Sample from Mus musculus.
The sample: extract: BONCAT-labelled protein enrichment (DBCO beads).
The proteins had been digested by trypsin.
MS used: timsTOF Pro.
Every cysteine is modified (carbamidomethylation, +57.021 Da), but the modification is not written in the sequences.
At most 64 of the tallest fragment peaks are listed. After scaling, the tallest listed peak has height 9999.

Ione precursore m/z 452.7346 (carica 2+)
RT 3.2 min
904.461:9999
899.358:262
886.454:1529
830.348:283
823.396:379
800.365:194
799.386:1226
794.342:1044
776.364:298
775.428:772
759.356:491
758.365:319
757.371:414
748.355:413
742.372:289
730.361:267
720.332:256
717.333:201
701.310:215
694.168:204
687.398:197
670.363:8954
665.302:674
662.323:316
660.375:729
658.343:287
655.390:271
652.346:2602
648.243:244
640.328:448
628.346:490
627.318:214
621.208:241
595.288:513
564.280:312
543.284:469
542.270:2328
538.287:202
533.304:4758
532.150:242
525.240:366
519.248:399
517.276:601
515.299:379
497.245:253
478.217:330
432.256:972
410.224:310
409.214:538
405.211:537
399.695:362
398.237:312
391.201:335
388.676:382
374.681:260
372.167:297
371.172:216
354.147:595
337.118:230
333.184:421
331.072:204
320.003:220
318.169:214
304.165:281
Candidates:
1. SFHTERK [95%]
Mods: none; Calculated mass: 903.4563 Da; Precursor error: -1.8 ppm; Intensity explained: 55%; Protein match: DNA damage-binding protein 1 (Ddb1, Q3U1J4); Residues: 1075-1081; Taxon: Mus musculus; Observed mass: 903.455 Da
What each peak is: b(6)-NH3++ at 371.17, b(3) at 372.17, y(3) at 432.26, y(4)-H2O at 515.30, y(4) at 533.30, y(5)-H2O at 652.35, y(5) at 670.36, a(6) at 730.36, b(6) at 758.37, prec at 904.46